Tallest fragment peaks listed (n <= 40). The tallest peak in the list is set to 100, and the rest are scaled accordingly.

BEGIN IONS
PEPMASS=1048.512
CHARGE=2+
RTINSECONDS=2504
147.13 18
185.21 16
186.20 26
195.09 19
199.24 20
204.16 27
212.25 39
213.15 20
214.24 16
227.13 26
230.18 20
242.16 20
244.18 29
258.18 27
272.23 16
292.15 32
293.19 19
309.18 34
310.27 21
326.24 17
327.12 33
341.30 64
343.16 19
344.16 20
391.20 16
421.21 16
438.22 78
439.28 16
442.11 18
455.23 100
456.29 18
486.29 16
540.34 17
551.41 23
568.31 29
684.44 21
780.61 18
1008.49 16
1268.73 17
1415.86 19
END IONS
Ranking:
1) NPDQILFEETETQIYQK (0.99)
Mods: none
Chemical formula: C93H142N22O33
Intensity explained: 50%
Cleavages seen: 10 of 16
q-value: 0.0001
Protein match: DNA replication licensing factor MCM3 (552642, A0A7M7RB78)
Position in protein: 528-544
Taxon: Apis mellifera
Measured neutral mass: 2095.009 Da
Residues the ladder does not order: N1-P2, E8-E11, T12-Q13, Y15-Q16
Explained peaks:
mz,ion
455.23,b4
438.22,y3
212.25,b2
309.18,b3-H2O
327.12,b3
568.31,b5
258.18,y2-NH3
551.41,y4
1415.86,y11
195.09,b2-NH3
780.61,y6
456.29,b4 M+1
147.13,y1
540.34,a5
1268.73,y10
421.21,y3-NH3
439.28,y3 M+1

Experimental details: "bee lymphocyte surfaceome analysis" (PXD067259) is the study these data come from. The sample comes from Apis mellifera. Experimental condition: material: hemocytes; extract: cell-surface tryptic shaving peptides. Proteolytic enzyme: trypsin. The fragmentation method was HCD, and the measurements were made on Orbitrap Exploris 240. Expect fragment mass errors of up to 0.5 m/z.